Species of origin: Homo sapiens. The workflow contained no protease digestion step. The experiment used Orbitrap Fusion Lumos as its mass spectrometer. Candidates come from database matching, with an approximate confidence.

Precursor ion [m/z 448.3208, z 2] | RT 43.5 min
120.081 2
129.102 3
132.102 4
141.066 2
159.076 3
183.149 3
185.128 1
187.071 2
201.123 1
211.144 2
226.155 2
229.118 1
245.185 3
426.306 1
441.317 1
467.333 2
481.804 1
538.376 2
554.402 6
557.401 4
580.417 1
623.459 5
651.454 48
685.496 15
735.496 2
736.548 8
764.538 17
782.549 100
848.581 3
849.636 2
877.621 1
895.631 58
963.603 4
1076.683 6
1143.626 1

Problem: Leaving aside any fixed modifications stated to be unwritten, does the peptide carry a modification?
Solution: Negative.

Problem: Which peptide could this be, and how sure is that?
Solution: LPKKLALL
Certainty: high, 99%

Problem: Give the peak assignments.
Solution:
132.10 y1
183.15 a2
185.13 int(LA)
211.14 b2
226.16 int(PK)
245.19 y2
426.31 int(KLAL)
441.32 int(KKLA)
467.33 b4
557.40 y5
580.42 b5
623.46 a6
651.45 b6
685.50 y6
736.55 a7
764.54 b7
782.55 y7
895.63 parent

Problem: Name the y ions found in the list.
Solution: y1, y2, y5, y6 and y7.